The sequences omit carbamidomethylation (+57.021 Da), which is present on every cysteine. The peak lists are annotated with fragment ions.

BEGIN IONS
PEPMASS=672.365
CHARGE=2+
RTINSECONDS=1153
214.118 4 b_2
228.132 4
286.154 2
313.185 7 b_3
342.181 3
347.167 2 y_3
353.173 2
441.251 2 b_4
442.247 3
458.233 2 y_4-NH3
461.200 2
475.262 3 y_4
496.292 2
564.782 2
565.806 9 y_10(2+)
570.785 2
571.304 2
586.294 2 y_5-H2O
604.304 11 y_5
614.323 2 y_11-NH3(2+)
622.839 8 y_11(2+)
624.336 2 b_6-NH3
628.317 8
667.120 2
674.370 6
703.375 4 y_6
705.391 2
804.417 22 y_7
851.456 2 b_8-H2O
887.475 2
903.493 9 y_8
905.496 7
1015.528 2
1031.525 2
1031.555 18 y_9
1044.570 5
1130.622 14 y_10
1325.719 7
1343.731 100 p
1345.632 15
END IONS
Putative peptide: VNVQVTVEKDGR (firm, 99%)
Modified residues: none; Chemical formula: C56H98N18O20; Explained intensity: 73%; Protein: Zn-dependent protease TldD (CCNA_03522, A0A0H3CDI5); Precursor neutral mass: 1342.715 Da; Order not shown by the fragments: D10-R12

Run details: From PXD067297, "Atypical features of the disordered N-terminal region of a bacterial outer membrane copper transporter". Organism of origin: Caulobacter vibrioides NA1000. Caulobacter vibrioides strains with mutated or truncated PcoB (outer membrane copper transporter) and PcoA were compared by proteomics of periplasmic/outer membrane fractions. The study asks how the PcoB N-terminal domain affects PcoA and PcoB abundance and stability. The sample: strain: NA1000; medium: PYE. Peptides were generated by digestion with trypsin. Which instrument? timsTOF Pro.